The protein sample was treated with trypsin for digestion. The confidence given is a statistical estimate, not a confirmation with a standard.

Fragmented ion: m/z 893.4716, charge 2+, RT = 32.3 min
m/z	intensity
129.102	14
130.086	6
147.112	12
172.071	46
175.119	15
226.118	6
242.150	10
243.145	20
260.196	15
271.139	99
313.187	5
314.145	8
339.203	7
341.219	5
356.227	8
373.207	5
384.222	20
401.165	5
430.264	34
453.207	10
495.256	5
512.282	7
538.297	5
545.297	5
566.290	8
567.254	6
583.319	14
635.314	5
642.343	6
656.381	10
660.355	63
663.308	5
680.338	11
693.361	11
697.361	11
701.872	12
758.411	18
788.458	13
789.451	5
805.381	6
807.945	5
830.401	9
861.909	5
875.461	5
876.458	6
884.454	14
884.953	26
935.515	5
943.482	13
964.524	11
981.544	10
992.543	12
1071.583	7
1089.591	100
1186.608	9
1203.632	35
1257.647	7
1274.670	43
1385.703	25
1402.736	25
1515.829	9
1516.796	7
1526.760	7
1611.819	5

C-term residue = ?
K = lysine.

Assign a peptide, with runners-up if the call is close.
GNVIQANPGFKPSSEIK (prob. 90%)

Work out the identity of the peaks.
129.10 y1-H2O | 130.09 y1-NH3 | 147.11 y1 | 172.07 b2 | 242.15 internal IQ | 243.15 a3 | 260.20 y2 | 271.14 b3 | 313.19 internal IQA | 314.15 internal QAN | 341.22 internal VIQ | 356.23 a4 | 384.22 b4 | 401.17 internal PSSE | 495.26 b5-NH3 | 512.28 b5 | 545.30 y10²⁺ | 566.29 b6-NH3 | 583.32 b6 | 642.34 y6-H2O | 660.36 y6 | 680.34 b7-NH3 | 693.36 y13-NH3²⁺ | 697.36 b7 | 701.87 y13²⁺ | 758.41 y14²⁺ | 807.95 y15²⁺ | 935.52 y8 | 992.54 y9 | 1071.58 y10-H2O | 1089.59 y10 | 1186.61 y11-NH3 | 1203.63 y11 | 1257.65 y12-NH3 | 1274.67 y12 | 1385.70 y13-NH3 | 1402.74 y13 | 1526.76 b15